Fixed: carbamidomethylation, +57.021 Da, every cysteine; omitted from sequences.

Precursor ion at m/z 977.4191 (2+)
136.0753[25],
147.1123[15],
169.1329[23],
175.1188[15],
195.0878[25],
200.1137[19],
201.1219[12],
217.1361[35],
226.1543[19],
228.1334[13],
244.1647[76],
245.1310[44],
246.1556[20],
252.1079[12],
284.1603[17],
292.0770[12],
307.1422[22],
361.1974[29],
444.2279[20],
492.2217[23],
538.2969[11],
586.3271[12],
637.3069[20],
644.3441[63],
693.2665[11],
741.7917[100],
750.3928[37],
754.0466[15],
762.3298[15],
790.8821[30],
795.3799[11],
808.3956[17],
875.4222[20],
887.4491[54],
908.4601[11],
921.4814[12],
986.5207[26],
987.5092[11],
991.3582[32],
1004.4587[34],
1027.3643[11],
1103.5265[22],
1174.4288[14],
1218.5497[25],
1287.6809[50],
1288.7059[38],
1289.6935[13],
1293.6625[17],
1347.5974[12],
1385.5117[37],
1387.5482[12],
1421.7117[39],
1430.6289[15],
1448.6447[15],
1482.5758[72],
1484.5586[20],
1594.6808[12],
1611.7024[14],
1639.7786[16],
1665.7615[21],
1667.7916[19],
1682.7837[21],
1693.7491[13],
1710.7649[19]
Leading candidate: LMLNPPNFCEMDGQCK
Confidence: confident, 99%
Other candidates: n/a
Theoretical neutral mass: 1952.8253 Da
Intensity explained: 25%
From protein: Antileukoproteinase (SLPI, P03973)
Location: 97-112
Neutral mass: 1952.824 Da
Stretches of unproven order: L1-M2, L3-N4, P6-N7, C9-D12, G13-Q14
Annotation:
  147.1123 y1+
  217.1361 a2+
  245.1310 b2+
  307.1422 y2+
  492.2217 y4+
  693.2665 y11++
  741.7917 y12++
  1027.3643 y8+
  1174.4288 y9+
  1385.5117 y11+
  1482.5758 y12+

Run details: Sampled organism(s): Homo sapiens. Sample conditions: material: saliva. Protease for the digest: trypsin. The instrument was Q Exactive, and the fragmentation method was HCD.